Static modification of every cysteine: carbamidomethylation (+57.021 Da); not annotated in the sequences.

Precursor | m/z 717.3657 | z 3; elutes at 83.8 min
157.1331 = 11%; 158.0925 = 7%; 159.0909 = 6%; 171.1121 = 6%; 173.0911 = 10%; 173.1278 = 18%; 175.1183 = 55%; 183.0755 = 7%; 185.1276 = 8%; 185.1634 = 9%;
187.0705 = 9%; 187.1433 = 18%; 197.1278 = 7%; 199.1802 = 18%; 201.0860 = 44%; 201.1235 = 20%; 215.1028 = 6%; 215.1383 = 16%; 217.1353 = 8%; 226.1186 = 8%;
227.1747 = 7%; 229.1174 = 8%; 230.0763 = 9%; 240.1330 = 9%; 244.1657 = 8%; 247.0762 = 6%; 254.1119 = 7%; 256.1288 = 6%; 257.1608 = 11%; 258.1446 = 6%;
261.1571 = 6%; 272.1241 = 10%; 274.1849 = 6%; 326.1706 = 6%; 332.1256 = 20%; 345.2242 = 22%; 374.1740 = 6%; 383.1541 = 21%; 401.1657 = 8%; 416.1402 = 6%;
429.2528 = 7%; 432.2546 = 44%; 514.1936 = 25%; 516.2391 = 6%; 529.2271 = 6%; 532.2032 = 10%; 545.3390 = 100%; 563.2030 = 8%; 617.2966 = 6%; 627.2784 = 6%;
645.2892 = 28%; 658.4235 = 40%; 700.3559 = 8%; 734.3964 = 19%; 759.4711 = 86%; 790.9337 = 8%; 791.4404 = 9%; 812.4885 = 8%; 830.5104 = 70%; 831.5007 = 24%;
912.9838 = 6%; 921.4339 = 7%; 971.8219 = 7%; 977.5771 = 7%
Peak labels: LA-28 internal (157.1331); y1-17 (158.0925); AV internal (171.1121); a2 (173.0911); IS-28 internal (173.1278); y1 (175.1183); b2-18 (183.0755); LA internal (185.1276); AD internal (187.0705); TI-28 internal (187.1433); TI-18 internal (197.1278); IL-28 internal (199.1802); b2 (201.0860); IS internal (201.1235); TI internal (215.1383); IL internal (227.1747); DN internal (230.0763); SAV-18 internal (240.1330); b3-18 (254.1119); y2-17 (257.1608); SAV internal (258.1446); b3 (272.1241); y2 (274.1849); AEM internal (332.1256); y3 (345.2242); EMI internal (374.1740); b4-18 (383.1541); b4 (401.1657); ADDN internal (416.1402); MILA internal (429.2528); y4 (432.2546); b5-18 (514.1936); b5 (532.2032); y5 (545.3390); a6 (617.2966); b6-18 (627.2784); b6 (645.2892); y6 (658.4235); y7 (759.4711); y8-18 (812.4885); y8 (830.5104); y9 (977.5771)
First choice: EAAEMILADDNFATIISAVR
Match probability: 99%
Other possibilities: nothing close
PTMs: none
Formula: C93H152N24O32S
Theoretical neutral mass: 2149.0725 Da
Matched intensity: 82%
Backbone bonds with an ion: 14 of 19
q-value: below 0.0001
Organism: Phaeodactylum tricornutum
Observed mass: 2149.075 Da
Order not fixed by the main ion series: E1-A2, L7-N11

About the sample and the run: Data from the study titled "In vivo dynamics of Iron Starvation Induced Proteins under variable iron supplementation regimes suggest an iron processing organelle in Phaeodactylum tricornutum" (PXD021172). The sample originates from Phaeodactylum tricornutum. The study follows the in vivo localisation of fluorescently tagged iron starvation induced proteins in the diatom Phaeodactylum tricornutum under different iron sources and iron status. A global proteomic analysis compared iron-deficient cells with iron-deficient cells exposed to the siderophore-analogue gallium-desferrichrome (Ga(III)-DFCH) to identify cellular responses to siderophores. Experimental condition: material: cells. The proteins underwent trypsin digestion. MS used: Q Exactive Plus.